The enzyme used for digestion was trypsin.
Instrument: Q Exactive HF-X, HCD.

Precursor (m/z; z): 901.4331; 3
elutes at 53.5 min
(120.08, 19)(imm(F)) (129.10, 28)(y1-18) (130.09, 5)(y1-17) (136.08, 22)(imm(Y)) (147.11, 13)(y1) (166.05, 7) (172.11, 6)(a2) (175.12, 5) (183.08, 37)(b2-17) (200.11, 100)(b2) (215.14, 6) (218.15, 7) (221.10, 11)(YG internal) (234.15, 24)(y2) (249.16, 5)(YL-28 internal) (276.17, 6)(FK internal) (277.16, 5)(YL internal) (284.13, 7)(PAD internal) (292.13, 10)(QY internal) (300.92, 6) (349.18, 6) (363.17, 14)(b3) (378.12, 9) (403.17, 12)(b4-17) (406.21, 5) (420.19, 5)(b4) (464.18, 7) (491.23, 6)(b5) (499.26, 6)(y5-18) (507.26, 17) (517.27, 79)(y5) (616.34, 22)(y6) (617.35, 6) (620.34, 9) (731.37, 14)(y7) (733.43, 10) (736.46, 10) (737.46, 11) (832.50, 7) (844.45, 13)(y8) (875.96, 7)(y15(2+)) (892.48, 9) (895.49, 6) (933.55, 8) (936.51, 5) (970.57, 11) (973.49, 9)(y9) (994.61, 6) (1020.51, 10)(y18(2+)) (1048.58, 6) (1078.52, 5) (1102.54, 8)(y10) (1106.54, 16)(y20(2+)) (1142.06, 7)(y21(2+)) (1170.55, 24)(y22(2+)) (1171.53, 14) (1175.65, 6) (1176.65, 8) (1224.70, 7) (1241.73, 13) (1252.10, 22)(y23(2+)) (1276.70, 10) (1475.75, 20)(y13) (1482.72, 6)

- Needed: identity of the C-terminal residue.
  Lysine (K).

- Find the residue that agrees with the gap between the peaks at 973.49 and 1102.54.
  The two peaks differ by 129.05; this matches glutamate (E), residue mass 129.04.

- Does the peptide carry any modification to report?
  None to report.

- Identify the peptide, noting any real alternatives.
  AQYGAGDSSDFKPYLEELDVPADSK (99%)